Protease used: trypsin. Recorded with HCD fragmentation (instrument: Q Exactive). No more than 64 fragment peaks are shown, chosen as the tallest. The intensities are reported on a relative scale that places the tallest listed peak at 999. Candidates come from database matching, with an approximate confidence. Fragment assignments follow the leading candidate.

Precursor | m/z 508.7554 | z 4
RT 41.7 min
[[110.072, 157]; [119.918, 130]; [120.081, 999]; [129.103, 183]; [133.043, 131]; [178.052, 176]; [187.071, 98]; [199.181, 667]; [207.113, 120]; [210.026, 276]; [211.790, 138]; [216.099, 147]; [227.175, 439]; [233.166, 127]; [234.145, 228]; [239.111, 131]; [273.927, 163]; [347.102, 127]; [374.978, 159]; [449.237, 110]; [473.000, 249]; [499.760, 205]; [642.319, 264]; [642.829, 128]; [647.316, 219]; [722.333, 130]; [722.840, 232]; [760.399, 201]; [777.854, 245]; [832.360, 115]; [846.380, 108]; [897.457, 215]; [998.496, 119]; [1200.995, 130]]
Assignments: y2 +SK (234.145), y5 +HEF (647.316), y6 +I (760.399), y7 +H (897.457), y7++ (449.237), y8 +T (998.496), y8++ (499.760), y11++ +GEV (642.319), y12++ +C[Carbamidomethyl] (722.333), b2 +LL (227.175), y1-H2O (129.103), y13-NH3++ (777.854), a2 (199.181), int GE (187.071), int SQ (216.099), int C[Carbamidomethyl]GE (347.102), immonium H (110.072), immonium F (120.081), immonium C(cam) (133.043)
Sequences that fit:
  LLFSQC[Carbamidomethyl]GEVTHIHEFSK 0.99
Formula: C91H138N24O27S
Monoisotopic mass: 2030.9884 Da
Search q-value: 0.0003
Measured neutral mass: 2030.992 Da
Stretches of unproven order: F3-Q5, G7-V9, H13-F15, S16-K17